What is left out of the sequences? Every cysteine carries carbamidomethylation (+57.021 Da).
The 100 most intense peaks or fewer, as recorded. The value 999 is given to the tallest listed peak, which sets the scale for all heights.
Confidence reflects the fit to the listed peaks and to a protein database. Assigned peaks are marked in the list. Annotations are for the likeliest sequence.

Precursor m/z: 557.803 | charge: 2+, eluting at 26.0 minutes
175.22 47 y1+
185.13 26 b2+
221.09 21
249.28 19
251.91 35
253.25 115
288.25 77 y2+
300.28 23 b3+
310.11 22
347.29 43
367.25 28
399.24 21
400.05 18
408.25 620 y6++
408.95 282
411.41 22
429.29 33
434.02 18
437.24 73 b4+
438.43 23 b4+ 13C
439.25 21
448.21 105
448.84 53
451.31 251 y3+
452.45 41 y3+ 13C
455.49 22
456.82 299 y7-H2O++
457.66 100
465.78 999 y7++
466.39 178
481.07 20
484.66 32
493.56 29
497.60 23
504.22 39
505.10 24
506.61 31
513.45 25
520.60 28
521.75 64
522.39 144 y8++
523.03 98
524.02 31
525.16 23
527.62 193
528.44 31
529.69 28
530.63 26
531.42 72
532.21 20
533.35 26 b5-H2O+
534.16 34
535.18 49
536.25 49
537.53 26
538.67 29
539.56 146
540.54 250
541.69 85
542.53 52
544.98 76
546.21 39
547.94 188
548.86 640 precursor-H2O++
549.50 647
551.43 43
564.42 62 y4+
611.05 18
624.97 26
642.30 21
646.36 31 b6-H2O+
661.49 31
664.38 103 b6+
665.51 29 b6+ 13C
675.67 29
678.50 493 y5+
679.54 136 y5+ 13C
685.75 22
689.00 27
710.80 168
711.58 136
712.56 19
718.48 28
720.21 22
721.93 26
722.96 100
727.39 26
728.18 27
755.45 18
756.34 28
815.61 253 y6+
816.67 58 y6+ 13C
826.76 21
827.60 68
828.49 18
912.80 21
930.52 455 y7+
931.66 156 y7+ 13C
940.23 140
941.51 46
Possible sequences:
#1 AIDHNLYIR | almost certain
Modified residues: none
Source protein: Uncharacterized protein (BN1723_011767, A0A0G4LAW1)
Protein positions: 386-394
Taxon: Verticillium longisporum
Observed mass: 1113.591 Da
Stretches of unproven order: none

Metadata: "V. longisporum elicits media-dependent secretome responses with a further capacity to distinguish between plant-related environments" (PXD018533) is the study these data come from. The sample was taken from Verticillium longisporum. The sample: strain: Vl43; material: culture supernatant (exoproteome); medium: simulated xylem medium; time: 4 days in test medium after 4 days pre-culture. Enzymatic digestion was performed using trypsin. Acquisition: CID on LTQ Orbitrap Velos. The fragment scans are low resolution (about ±0.5 m/z).